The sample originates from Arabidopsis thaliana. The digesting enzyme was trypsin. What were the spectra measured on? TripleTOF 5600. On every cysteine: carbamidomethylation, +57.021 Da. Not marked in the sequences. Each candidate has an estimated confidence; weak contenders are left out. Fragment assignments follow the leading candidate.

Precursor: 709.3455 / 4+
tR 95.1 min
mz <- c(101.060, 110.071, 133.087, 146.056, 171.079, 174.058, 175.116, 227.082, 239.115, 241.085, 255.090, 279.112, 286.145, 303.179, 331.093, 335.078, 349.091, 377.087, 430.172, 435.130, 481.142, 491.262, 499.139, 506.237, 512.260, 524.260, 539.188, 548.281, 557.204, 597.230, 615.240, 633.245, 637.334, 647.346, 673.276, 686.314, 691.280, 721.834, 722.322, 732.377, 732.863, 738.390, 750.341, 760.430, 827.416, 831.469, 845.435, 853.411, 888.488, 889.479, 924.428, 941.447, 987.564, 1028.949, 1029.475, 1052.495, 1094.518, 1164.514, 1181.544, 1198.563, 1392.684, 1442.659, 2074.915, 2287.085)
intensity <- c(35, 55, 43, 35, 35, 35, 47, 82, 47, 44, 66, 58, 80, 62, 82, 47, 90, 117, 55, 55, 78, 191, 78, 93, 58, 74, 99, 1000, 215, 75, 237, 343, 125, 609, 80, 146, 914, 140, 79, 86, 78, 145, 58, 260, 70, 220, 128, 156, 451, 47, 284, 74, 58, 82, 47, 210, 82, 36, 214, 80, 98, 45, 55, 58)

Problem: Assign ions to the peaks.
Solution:
175.116,y1
303.179,y2
491.262,y4
548.281,y5
647.346,y6
760.430,y7
831.469,y8
888.488,y9
987.564,y10
1392.684,y15
732.377,y16(2+)
827.416,y17(2+)
286.145,b3
637.334,b6
738.390,b7
853.411,b8
924.428,b9
1052.495,b10
1181.544,b11
686.314,b12(2+)
1442.659,b13
721.834,b13(2+)
750.341,b14(2+)
2074.915,b21
1094.518,b22(2+)
2287.085,b23
506.237,b5-H2O
1164.514,b11-NH3
1028.949,b21-H2O(2+)
239.115,internal-TH
110.071,Imm-H

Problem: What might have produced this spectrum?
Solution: DAVTHLTDAQEW(+3.99)AGGGSM(+15.99)VGALVGSTQR
Est. probability: 0.90